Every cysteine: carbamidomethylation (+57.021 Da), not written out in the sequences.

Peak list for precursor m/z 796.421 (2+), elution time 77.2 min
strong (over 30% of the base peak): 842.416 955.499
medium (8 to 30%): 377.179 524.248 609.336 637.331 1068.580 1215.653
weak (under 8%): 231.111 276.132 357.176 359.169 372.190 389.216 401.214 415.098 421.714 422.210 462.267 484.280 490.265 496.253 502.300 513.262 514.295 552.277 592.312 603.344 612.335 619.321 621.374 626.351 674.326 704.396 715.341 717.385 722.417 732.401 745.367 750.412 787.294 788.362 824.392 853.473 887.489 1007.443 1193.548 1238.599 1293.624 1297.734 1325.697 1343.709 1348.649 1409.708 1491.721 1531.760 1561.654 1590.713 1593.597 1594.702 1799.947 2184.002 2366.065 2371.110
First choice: FTQFILPACLPER [99%]
Formula: C74H114N18O19S; Backbone bonds with an ion: 9 of 12; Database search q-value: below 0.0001; Order not shown by the fragments: F1-T2, P11-R13
What each peak is: 231.111 b2-H2O, 276.132 int QF, 359.169 b3-H2O, 377.179 b3, 401.214 y3, 421.714 y7++, 490.265 int TQFI, 496.253 a4, 502.300 int QFIL, 514.295 y4, 524.248 b4, 609.336 a5, 619.321 b5-H2O, 637.331 b5, 674.326 y5, 722.417 a6, 732.401 b6-H2O, 745.367 y6, 750.412 b6, 842.416 y7, 955.499 y8, 1068.580 y9, 1215.653 y10, 1325.697 y11-H2O, 1343.709 y11
Likely co-fragmented peptide: VQEVGVLQPAAVSVYEYYNQK [z=3] - 357.176 b3, 389.216 y3, 513.262 b5, 552.277 y4, 612.335 b6, 715.341 y5, 853.473 b8, 1007.443 y7, 1193.548 y9

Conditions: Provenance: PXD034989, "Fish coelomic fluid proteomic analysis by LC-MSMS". Protein digestion was performed with trypsin. Which instrument? timsTOF Pro.